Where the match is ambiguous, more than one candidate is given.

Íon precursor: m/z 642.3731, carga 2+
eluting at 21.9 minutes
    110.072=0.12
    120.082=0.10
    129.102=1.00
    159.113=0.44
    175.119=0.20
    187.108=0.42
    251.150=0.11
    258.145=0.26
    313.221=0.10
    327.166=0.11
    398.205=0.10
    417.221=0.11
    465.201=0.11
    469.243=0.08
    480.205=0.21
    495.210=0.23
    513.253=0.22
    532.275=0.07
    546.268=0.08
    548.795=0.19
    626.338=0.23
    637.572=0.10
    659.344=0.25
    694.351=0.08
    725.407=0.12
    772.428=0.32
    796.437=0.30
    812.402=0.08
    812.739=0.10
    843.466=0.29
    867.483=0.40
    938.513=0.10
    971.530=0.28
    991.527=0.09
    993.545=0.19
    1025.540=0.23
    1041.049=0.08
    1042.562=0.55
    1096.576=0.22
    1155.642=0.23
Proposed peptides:
- KLAQALLEQGGR, secure
Mods: none; Chemical formula: C55H98N18O17; Calculated mass: 1282.7357 Da; Error: -3.2 ppm; Backbone bonds with an ion: 9 of 11; Source protein: Ankyrin repeat and LEM domain-containing protein 2 (ANKLE2, Q86XL3); Location: 105-116; Species: Homo sapiens
Fragment assignments:
y1 175.119
b3 313.221
y4 417.221
y5 546.268
y6 659.344
y7 772.428
y8 843.466
y9 971.530
y10-NH3 1025.540
y10 1042.562
y11 1155.642

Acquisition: Species sampled: Homo sapiens. Recorded for this sample: run type: fraction series; strain: MHCC97H; material: cells; health: hepatocellular carcinoma; method: Q Exactive, data-dependent LC-MS/MS; fraction: fraction 10. MS2 fragmentation method: HCD.